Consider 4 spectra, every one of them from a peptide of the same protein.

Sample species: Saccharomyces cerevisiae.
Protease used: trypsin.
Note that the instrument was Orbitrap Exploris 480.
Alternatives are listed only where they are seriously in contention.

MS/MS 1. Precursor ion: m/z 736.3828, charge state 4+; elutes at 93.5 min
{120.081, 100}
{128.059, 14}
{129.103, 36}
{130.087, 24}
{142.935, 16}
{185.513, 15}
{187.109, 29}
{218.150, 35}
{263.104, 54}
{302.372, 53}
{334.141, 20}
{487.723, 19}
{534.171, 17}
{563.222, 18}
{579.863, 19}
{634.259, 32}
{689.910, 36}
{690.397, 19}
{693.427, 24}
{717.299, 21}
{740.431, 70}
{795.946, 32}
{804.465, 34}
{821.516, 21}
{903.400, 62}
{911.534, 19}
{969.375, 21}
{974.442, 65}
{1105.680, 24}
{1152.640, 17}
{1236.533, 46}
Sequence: DFYHATPAAFDVQTTTANGIKFSLKAK (very strong, 99%)
Fragment annotation: imm. F 120.081, y1-H2O 129.103, y1-NH3 130.087, y2 218.150, b2 263.104, int. AFD 334.141, b9++ 487.723, b4 563.222, y11-H2O++ 579.863, b5 634.259, y13++ 689.910, y6 693.427, b6-H2O 717.299, y14++ 740.431, y15-NH3++ 795.946, y15++ 804.465, y7 821.516, b8 903.400, b9 974.442, y10 1105.680, b11 1236.533

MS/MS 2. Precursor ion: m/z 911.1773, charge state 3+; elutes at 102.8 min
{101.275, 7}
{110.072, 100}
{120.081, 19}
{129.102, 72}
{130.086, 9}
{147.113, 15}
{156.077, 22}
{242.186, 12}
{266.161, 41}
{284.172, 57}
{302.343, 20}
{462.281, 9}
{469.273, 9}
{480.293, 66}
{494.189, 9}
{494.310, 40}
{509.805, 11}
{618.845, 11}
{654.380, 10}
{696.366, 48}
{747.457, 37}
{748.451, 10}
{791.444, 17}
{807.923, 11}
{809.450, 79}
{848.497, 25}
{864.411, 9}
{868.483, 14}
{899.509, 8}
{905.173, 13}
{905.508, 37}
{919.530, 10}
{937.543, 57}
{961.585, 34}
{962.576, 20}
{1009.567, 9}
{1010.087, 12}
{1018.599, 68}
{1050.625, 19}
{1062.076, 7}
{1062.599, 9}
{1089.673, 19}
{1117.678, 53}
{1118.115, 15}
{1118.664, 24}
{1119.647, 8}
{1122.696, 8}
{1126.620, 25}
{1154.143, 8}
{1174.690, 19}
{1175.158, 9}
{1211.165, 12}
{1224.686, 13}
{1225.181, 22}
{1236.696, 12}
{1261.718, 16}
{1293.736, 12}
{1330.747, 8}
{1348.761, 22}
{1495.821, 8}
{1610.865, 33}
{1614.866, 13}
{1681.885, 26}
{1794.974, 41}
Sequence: [Gln->pyro-Glu]-QLLRPGVTLGVGSSFDALKLSEPVHK (very strong, 99%)
Fragment annotation: imm. H 110.072, imm. F 120.081, y1-H2O 129.102, y1-NH3 130.086, y1 147.113, int. LK 242.186, y2-H2O 266.161, y2 284.172, y4-H2O 462.281, y8++ 469.273, y4 480.293, b4 494.310, b10++ 509.805, y11++ 618.845, y6 696.366, b7 747.457, y7-H2O 791.444, y15++ 807.923, y7 809.450, b8 848.497, prec-H2O+++ 905.173, prec-NH3+++ 905.508, y8-H2O 919.530, y8 937.543, b9 961.585, b20-H2O++ 1009.567, b20-NH3++ 1010.087, b10 1018.599, y9 1050.625, b21++ 1062.076, a11 1089.673, b11 1117.678, b22-NH3++ 1118.115, b22++ 1126.620, b12 1174.690, b23++ 1175.158, b24++ 1224.686, b24++ isotope 1225.181, y11 1236.696, b13 1261.718, b14-H2O 1330.747, b14 1348.761, b15 1495.821, b16 1610.865, y15 1614.866, b17 1681.885, b18 1794.974

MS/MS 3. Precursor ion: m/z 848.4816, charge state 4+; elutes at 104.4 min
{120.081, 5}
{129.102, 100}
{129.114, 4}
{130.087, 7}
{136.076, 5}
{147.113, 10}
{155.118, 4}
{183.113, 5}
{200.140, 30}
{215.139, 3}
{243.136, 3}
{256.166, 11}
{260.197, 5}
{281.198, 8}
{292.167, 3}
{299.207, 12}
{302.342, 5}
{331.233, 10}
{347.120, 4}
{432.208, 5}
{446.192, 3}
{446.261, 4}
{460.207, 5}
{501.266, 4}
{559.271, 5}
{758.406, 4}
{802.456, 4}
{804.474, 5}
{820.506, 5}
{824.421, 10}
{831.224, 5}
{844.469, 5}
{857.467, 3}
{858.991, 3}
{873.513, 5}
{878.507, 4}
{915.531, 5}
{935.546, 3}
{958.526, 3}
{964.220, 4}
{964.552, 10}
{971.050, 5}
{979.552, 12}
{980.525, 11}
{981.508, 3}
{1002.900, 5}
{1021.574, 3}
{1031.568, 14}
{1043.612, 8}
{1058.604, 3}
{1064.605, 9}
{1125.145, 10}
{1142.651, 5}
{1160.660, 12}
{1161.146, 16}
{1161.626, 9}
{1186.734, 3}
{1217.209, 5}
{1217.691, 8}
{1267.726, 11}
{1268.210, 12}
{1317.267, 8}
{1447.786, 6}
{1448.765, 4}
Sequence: AKVSDSGIVTLAYKQLLRPGVTLGVGSSFDALK (very strong, 99%)
Fragment annotation: imm. F 120.081, y1-H2O 129.102, imm. R 129.114, y1-NH3 130.087, imm. Y 136.076, y1 147.113, b2-NH3 183.113, b2 200.140, int. TL 215.139, y2 260.197, b3-H2O 281.198, int. YK 292.167, b3 299.207, y3 331.233, int. SDSG 347.120, y4 446.261, b5 501.266, b8 758.406, y16++ 802.456, b23+++ 804.474, y8 824.421, b9 857.467, y17++ 858.991, y25+++ 878.507, y18++ 915.531, b10 958.526, y28+++ 964.220, y28+++ isotope 964.552, y19-NH3++ 971.050, y19++ 979.552, y30+++ 1031.568, y20++ 1043.612, y31+++ 1064.605, y21++ 1125.145, b12 1142.651, y22++ 1160.660, y23++ 1217.209, y24++ 1267.726, y25++ 1317.267, y15 1447.786

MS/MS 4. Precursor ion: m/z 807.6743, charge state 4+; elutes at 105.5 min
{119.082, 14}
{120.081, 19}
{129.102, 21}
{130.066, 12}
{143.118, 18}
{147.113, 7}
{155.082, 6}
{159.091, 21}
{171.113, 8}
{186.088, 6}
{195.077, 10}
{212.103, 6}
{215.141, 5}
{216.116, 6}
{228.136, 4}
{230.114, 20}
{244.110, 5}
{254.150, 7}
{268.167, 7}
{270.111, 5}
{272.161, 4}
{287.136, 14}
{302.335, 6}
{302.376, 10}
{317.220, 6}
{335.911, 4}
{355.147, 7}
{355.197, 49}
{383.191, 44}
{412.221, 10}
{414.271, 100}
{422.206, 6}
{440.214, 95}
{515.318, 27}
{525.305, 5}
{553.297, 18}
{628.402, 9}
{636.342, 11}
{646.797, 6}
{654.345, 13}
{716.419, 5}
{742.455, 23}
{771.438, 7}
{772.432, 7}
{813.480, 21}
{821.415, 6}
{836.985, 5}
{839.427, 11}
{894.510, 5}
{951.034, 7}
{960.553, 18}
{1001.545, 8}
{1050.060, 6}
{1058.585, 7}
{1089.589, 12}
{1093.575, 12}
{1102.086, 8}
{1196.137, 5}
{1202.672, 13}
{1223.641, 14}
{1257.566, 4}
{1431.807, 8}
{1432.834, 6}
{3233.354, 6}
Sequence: [Gln->pyro-Glu]-QTGLGLTQGWSNTNNLQTKLEFANLTPGLK (very strong, 99%)
Fragment annotation: imm. F 120.081, y1-H2O 129.102, int. GL-CO 143.118, y1 147.113, int. PG 155.082, imm. W 159.091, int. GL 171.113, int. QG 186.088, b2-H2O 195.077, int. TQ-H2O 212.103, int. LT 215.141, int. NL 228.136, int. TQ 230.114, int. GW 244.110, int. TGL-H2O 254.150, int. PGL 268.167, b3 270.111, int. TGL 272.161, int. TQG 287.136, y3 317.220, a4 355.197, b4 383.191, a5 412.221, y4 414.271, b5-H2O 422.206, b5 440.214, y5 515.318, a6 525.305, b6 553.297, y6 628.402, b7-H2O 636.342, b7 654.345, y13++ 716.419, y7 742.455, y14-H2O++ 771.438, y8 813.480, b9-H2O 821.415, y15++ 836.985, b9 839.427, y17++ 951.034, y9 960.553, y18++ 1001.545, y19-NH3++ 1050.060, y19++ 1058.585, y10 1089.589, y20-NH3++ 1093.575, y20++ 1102.086, y11 1202.672, y22++ 1223.641, y13 1431.807

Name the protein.
Non-selective voltage-gated ion channel 1 (POR1, P04840).

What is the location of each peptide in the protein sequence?
DFYHATPAAFDVQTTTANGIKFSLKAK (20-46), QTGLGLTQGWSNTNNLQTKLEFANLTPGLK (66-95), AKVSDSGIVTLAYKQLLRPGVTLGVGSSFDALK (235-267), QLLRPGVTLGVGSSFDALKLSEPVHK (249-274).

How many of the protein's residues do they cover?
34% coverage, from 97 of 283 residues.